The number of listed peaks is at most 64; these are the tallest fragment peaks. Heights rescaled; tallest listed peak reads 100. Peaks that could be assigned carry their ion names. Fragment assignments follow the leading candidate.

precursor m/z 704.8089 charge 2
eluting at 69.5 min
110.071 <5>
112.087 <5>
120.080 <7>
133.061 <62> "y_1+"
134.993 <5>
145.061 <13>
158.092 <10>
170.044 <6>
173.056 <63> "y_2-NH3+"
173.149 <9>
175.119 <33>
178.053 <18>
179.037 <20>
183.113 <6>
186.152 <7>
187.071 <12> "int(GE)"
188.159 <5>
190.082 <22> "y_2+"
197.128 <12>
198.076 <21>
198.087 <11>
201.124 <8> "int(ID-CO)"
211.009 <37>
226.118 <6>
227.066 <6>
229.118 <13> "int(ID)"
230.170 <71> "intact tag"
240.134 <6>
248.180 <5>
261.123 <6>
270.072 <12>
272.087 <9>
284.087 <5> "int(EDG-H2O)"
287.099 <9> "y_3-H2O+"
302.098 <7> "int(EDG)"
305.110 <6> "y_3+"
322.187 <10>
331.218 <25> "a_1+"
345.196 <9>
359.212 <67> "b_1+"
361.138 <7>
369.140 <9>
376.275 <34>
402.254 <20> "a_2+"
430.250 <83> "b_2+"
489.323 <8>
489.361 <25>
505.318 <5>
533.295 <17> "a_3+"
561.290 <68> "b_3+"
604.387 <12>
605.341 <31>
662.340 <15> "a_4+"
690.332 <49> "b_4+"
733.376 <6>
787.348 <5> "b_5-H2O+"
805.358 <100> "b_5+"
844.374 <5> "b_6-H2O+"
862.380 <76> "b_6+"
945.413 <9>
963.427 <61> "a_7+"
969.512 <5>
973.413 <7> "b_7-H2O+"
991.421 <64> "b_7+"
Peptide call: (tmt)-EAMEDGEIDGN [99%]
PTMs: a TMT 6/10/11-plex tag on the N-terminus
Precursor mass error: +0.4 ppm
Protein match: Nucleolin (NCL, P19338)
Location: 628-638
Precursor neutral mass: 1407.603 Da
Specificity: one end was not made by the enzyme

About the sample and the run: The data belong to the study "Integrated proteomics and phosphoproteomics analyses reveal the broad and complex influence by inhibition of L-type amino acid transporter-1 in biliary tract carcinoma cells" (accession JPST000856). Organism(s): Homo sapiens. Recorded for this sample: strain: KKU-055; material: biliary tract cancer cells; extract: whole proteome. The proteins had been digested by trypsin. The spectra were recorded on Q Exactive.